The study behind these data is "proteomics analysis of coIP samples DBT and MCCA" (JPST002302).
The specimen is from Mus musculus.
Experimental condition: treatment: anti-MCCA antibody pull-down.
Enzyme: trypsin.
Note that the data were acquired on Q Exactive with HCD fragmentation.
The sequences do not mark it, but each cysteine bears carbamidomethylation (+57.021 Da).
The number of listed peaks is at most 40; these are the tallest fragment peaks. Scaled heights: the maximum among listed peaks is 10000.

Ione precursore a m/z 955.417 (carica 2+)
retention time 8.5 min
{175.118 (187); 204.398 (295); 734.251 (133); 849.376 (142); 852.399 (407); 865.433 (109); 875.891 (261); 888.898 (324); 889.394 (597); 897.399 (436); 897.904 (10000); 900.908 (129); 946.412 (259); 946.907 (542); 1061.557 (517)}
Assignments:
m/z 175.118: y1
m/z 734.251: int(PCCCR)
m/z 849.376: y14²⁺
m/z 865.433: y8
m/z 888.898: y15-H2O²⁺
m/z 889.394: y15-NH3²⁺
m/z 897.904: y15²⁺
m/z 946.412: precursor-H2O²⁺
m/z 946.907: precursor-NH3²⁺
m/z 1061.557: y10
Top candidate: DPCCCRPVSSTQTVSR, 0.90
Chemical formula: C73H124N26O28S3
Monoisotopic mass: 1908.8241 Da
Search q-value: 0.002